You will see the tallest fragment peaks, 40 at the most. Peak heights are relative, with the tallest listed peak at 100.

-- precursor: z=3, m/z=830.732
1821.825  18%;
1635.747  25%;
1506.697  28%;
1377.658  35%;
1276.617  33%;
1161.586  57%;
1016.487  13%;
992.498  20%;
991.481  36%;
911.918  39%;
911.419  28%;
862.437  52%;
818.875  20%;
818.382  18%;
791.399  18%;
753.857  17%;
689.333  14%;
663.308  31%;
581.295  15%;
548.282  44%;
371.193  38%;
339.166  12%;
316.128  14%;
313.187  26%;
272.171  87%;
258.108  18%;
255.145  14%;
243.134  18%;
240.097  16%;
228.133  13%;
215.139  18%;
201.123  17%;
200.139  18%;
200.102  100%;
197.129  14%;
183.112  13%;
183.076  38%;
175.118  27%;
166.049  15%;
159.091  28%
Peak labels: no ion series assigned
Rank 1: unknown

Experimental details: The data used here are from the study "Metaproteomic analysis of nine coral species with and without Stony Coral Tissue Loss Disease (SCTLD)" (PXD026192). Coral skeleton with tissue was lysed in 5% SDS by brushing and tip sonication, then reduced (DTT), alkylated (CAA) and trypsin-digested on micro S-traps; label-free bottom-up LC-MS/MS on an Orbitrap Fusion Lumos. The sample: organism: Dichocoenia stokesii; material: coral nubbin (tissue with skeleton). Enzyme used for proteolysis: trypsin. Spectra from Orbitrap Fusion Lumos.